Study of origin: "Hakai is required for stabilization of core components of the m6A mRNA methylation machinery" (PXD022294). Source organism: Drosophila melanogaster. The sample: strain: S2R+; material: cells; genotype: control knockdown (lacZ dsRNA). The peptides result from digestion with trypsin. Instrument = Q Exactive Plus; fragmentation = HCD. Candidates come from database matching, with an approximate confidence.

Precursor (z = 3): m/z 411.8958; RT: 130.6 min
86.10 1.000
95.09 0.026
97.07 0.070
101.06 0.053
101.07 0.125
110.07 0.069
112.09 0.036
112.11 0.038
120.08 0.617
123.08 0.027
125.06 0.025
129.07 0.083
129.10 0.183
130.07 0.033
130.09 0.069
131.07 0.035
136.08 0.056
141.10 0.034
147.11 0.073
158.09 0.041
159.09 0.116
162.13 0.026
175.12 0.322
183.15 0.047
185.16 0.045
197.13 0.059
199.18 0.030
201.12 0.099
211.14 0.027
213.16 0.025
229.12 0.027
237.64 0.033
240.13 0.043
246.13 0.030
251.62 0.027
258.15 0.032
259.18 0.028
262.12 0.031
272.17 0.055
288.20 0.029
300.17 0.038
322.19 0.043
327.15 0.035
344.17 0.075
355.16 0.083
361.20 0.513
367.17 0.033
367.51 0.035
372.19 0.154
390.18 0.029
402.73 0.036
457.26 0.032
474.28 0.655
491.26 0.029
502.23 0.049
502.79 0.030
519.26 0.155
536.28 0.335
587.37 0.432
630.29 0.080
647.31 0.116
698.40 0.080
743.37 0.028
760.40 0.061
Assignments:
  175.12 y1+
  361.20 y2+
  474.28 y3+
  237.64 y3++
  587.37 y4+
  258.15 b2+
  372.19 b3+
  519.26 b4+
  647.31 b5+
  760.40 b6+
  158.09 y1-NH3+
  344.17 y2-NH3+
  457.26 y3-NH3+
  698.40 y5-NH3+
  240.13 b2-H2O+
  355.16 b3-NH3+
  502.23 b4-NH3+
  251.62 b4-NH3++
  630.29 b5-NH3+
  743.37 b6-NH3+
  491.26 a4+
  262.12 internal-NF
  300.17 internal-LW
  390.18 internal-NFQ
  86.10 immonium L/I
  101.07 immonium Q
  112.09 immonium R-NH3
  120.08 immonium F
  159.09 immonium W
Match: KENFQLLWR
Confidence: secure, 99%
Other possibilities: none in contention
Matched intensity: 72% | Cleavages seen: 7 of 8 | Source protein: GH16847p (Tbc1d8-9, Q9VP46) | Position in protein: 1135-1143 | Organism: Drosophila melanogaster